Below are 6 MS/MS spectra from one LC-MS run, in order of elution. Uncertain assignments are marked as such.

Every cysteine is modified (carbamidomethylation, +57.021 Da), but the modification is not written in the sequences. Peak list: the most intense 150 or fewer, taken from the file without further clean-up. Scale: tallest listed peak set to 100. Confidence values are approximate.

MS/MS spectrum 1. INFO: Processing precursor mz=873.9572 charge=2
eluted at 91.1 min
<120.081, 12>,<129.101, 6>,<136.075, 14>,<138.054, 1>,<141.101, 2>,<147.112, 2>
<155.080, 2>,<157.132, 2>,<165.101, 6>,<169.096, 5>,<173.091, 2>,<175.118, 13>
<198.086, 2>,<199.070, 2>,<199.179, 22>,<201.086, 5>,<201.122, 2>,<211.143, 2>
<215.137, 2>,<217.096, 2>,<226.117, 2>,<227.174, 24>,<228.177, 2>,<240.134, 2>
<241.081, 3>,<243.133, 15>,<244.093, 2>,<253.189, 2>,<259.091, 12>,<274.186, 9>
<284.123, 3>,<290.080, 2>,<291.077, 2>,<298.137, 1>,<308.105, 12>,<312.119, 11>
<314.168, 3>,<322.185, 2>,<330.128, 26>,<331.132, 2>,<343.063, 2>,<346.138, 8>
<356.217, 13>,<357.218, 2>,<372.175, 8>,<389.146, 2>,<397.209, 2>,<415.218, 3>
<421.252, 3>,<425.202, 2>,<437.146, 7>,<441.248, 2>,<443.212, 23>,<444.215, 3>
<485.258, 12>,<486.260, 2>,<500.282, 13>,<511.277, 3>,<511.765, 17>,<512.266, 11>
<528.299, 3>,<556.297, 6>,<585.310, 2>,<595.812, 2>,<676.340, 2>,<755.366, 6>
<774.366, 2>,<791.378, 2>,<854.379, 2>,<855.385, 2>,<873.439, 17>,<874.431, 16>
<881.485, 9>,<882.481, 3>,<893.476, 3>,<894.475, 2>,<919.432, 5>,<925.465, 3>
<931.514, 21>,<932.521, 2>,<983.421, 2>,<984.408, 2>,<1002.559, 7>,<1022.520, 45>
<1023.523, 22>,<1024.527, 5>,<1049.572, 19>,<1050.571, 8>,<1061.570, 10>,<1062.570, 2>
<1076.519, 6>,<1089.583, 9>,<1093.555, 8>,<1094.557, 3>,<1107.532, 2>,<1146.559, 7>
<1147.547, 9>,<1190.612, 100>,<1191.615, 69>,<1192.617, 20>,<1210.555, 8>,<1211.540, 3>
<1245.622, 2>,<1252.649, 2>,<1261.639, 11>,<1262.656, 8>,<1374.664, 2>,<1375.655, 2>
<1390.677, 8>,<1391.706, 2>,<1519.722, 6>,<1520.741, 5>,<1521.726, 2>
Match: no reliable match

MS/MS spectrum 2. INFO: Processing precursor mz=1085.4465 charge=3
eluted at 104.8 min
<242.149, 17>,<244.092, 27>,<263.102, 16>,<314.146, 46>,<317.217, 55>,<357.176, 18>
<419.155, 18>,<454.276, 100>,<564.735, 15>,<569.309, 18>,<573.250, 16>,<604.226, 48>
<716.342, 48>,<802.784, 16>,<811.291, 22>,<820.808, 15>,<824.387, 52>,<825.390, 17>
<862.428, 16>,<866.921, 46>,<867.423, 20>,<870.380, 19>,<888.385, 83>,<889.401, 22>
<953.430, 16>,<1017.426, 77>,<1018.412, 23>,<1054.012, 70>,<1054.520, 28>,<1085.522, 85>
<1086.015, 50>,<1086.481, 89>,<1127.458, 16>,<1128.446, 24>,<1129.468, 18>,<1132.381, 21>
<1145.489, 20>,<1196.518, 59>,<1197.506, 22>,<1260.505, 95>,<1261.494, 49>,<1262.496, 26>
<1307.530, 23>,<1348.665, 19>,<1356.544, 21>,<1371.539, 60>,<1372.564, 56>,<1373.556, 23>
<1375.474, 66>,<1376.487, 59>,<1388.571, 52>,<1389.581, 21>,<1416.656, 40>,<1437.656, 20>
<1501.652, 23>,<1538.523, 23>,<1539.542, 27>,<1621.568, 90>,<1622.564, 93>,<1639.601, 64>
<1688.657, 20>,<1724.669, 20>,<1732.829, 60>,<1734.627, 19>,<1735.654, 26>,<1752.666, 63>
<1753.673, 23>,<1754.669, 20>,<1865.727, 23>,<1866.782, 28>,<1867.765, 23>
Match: QEFDTMEDHAGDYTLLQDQEGDM(ox)DHGLK (confidence 90%)
Modified residues: oxidation on M23
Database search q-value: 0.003
Taxon: Mus musculus
Assignments: internal LQ 242.149, internal QD 244.092, internal FD 263.102, y3 317.217, internal LQD 357.176, y4 454.276, y10-NH3²⁺ 564.735, y5 569.309, y10²⁺ 573.250, b5-NH3 604.226, y6 716.342, b14²⁺ 820.808, y8-CH4SO 824.387, y8-CH4SO M+1 825.390, y8-H2O 870.380, y8 888.385, y9-CH4SO 953.430, y9 1017.426, y10-NH3 1128.446, y10 1145.489, y11-CH4SO 1196.518, y11 1260.505, y12-NH3 1371.539, y12 1388.571, y12 M+1 1389.581, y13-CH4SO 1437.656, y13 1501.652, b16 1866.782

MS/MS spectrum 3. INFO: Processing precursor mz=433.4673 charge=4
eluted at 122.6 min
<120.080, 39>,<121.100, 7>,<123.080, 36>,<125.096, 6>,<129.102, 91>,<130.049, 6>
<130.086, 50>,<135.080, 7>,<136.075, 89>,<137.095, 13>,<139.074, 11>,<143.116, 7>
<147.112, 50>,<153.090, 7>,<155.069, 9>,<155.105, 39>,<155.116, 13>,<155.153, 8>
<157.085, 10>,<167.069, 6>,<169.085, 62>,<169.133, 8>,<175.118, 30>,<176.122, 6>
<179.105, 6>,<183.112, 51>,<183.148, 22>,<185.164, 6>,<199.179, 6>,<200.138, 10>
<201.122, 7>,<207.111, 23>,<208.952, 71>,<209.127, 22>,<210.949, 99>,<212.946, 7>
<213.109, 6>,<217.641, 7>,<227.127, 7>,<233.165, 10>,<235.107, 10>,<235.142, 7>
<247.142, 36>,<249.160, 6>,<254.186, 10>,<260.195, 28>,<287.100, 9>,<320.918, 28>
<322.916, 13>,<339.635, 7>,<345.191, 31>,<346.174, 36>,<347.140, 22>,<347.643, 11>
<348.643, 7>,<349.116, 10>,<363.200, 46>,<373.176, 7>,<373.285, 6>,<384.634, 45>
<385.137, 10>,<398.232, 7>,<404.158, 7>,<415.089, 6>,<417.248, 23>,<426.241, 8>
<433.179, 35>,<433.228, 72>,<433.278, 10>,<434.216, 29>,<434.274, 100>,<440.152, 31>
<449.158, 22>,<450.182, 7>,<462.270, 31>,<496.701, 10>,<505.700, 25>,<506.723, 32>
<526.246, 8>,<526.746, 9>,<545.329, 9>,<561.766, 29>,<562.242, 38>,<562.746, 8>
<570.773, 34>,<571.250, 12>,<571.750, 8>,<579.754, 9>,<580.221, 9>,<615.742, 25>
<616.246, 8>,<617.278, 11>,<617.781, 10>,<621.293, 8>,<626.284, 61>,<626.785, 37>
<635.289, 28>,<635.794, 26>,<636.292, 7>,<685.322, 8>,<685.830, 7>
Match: KAYVEANQMLGDLIK with a calcium ion in place of two protons (+37.947 Da) (unlocalised) (confidence 90%)
Assignments: y1-H2O 129.102, y1-NH3 130.086, imm(Y) 136.075, y1 147.112, b2-NH3 183.112, b2 200.138, y2 260.195, b3-H2O 345.191, b3-NH3 346.174, b3 363.200, a4 434.274, b4 462.270, y4 526.246, y9-NH3²⁺ 526.746, y10-H2O²⁺ 561.766, y10²⁺ 570.773, y11-H2O²⁺ 626.284, y11-H2O²⁺ M+1 626.785, y11²⁺ 635.289, y11²⁺ M+1 635.794, y11²⁺ M+2 636.292

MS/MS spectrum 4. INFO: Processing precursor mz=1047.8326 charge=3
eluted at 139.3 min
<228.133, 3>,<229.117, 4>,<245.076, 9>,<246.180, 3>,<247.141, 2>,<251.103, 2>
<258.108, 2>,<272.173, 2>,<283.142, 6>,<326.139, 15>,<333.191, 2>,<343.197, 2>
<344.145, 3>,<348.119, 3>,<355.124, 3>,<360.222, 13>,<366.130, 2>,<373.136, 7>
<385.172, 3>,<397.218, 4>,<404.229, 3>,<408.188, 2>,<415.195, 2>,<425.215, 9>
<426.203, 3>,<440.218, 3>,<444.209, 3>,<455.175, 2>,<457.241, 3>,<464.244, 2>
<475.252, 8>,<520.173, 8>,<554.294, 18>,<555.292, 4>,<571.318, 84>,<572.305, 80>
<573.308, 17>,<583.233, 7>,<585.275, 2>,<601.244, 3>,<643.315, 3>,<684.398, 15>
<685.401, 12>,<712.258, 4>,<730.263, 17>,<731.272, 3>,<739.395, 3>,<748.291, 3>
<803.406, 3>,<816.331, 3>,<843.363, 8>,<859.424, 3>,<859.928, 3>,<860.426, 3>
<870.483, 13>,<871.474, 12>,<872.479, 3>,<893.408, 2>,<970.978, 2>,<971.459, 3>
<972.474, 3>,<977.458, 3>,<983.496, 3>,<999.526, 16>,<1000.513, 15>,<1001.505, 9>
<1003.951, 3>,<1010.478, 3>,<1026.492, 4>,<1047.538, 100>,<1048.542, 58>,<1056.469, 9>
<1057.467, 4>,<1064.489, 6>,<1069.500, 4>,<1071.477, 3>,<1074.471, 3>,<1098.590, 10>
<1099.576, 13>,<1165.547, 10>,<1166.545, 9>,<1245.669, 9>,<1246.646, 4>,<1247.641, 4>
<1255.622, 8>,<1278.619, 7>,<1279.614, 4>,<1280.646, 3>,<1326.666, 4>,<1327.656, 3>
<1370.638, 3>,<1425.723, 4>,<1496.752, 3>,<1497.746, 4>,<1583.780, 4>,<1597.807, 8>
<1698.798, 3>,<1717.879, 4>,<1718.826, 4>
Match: EVDEQM(ox)LNVQNKNSSYFVEWIPN(deam)NVK (confidence 40%) or EVDEQM(ox)LNVQNKN(deam)SSYFVEWIPNNVK (confidence 5%) or EVDEQM(ox)LNVQN(deam)KNSSYFVEWIPNNVK (confidence 5%)
Same sequence; the site is what is uncertain.
Assignments under the best match: b2 229.117, y2 246.180, b3-H2O 326.139, y6²⁺ 343.197, b3 344.145, internal DEQ-H2O 355.124, y3 360.222, internal DEQ 373.136, internal VEW 415.195, b4-H2O 455.175, y4-H2O 457.241, y4 475.252, internal DEQM(ox) 520.173, y5 572.305, y5 M+1 573.308, b5-H2O 583.233, b5 601.244, b6-H2O 730.263, b6-H2O M+1 731.272, b6 748.291, b7-H2O 843.363, y7 871.474, y7 M+1 872.479, y8-NH3 983.496, y8 1000.513, b9-CH4SO 1010.478, p-CH4SO³⁺ 1026.492, b9-H2O 1056.469, b9-H2O M+1 1057.467, b18²⁺ 1071.477, b9 1074.471, y9 1099.576, y10 1246.646, y10 M+1 1247.641, y22-NH3²⁺ 1326.666, y12 1496.752, y25-H2O²⁺ 1497.746, y13 1583.780

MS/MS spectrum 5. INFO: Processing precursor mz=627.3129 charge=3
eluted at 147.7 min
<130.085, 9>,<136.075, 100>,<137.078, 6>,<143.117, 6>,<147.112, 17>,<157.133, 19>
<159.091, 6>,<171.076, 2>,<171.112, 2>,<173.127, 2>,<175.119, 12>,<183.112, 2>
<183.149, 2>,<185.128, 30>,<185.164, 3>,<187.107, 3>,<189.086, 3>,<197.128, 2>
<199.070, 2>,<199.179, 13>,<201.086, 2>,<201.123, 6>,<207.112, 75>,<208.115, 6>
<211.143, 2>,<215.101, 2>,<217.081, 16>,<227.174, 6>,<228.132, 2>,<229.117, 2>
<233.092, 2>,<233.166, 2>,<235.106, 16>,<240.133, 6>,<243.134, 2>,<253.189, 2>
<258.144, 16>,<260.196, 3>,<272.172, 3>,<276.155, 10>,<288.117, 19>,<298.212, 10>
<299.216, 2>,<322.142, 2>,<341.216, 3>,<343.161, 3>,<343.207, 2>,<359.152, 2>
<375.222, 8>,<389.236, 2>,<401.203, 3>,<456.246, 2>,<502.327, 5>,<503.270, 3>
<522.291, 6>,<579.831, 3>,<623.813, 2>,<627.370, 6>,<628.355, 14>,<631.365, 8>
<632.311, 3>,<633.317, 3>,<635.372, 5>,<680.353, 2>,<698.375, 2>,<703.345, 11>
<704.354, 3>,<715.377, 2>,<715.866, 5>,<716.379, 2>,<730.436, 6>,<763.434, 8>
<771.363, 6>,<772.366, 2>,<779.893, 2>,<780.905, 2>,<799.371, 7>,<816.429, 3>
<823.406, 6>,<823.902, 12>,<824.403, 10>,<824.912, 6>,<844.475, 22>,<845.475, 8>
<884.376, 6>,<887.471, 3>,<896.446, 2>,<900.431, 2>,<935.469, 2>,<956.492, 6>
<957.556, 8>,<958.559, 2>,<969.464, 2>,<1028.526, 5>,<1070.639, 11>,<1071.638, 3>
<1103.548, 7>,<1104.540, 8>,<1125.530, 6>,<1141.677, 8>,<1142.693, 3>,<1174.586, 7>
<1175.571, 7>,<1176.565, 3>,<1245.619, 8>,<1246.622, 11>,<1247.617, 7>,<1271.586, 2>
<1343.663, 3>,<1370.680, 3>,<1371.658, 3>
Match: no peptide assigned

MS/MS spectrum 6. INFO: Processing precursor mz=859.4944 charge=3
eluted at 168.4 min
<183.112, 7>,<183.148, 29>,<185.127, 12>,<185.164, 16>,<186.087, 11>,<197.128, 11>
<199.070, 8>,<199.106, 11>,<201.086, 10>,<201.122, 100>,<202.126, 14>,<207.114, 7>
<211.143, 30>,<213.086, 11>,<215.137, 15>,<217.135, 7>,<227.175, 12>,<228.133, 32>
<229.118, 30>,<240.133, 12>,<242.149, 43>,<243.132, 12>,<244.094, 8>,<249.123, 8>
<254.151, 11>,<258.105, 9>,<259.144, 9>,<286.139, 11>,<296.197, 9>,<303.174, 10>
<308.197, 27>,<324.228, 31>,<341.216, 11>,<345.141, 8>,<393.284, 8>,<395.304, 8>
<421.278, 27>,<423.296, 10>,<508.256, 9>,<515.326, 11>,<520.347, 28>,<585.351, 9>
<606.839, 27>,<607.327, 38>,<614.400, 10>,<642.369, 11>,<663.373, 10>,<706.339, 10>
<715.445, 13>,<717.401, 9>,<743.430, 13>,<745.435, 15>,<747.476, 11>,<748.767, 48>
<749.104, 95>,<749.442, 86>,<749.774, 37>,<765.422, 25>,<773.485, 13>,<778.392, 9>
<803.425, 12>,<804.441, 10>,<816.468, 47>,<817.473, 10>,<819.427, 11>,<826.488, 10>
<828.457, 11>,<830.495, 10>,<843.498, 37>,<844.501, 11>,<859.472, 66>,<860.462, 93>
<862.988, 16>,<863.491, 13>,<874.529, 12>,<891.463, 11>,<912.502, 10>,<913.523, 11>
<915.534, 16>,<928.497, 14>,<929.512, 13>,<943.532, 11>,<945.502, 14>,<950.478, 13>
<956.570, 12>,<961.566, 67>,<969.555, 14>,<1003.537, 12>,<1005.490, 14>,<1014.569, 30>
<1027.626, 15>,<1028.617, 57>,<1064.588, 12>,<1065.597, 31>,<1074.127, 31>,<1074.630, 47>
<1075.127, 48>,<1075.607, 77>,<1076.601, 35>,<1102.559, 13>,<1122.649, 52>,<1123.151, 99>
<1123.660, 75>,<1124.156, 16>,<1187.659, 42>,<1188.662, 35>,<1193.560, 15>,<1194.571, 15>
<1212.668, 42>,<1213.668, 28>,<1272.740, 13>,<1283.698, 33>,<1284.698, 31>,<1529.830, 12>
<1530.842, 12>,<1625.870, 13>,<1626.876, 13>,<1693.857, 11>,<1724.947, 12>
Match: SLMPPLLVVQTLAHNSTATLSIIR selected as M+1 (confidence 90%)
Modified residues: none
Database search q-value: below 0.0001
Taxon: Mus musculus
Assignments: b2-H2O 183.112, b2 201.122, b2 M+1 202.126, internal PPL 308.197, internal PLL 324.228, internal PPLL 421.278, internal PLLV 423.296, b5-H2O 508.256, internal PPLLV 520.347, y11²⁺ 606.839, y12²⁺ 642.369, y21³⁺ 748.767, y21³⁺ M+1 749.104, y21³⁺ M+2 749.442, y21³⁺ M+3 749.774, y7 773.485, y15-H2O²⁺ 804.441, y16²⁺ 862.988, y16²⁺ M+1 863.491, y8 874.529, y17²⁺ 912.502, b18-H2O²⁺ 928.497, y9 961.566, y20-NH3²⁺ 1065.597, y20²⁺ 1074.127, y20²⁺ M+1 1074.630, y20²⁺ M+2 1075.127, y10 1075.607, y10 M+1 1076.601, y21²⁺ 1122.649, y21²⁺ M+1 1123.151, y21²⁺ M+2 1123.660, y21²⁺ M+3 1124.156, y11 1212.668, y11 M+1 1213.668, y12 1283.698, y12 M+1 1284.698, y15 1625.870, y15 M+1 1626.876, y16 1724.947

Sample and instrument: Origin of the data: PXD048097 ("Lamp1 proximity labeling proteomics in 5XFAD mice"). The sample was prepared from Mus musculus. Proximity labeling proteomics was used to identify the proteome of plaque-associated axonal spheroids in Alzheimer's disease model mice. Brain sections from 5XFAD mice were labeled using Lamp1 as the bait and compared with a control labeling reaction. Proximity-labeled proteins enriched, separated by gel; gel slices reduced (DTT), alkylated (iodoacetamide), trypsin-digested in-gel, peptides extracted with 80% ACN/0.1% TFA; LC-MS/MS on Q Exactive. Experimental condition: treatment: proximity labeling with Lamp1 bait. Digestion of the proteins employed trypsin. These are HCD spectra acquired on Q Exactive.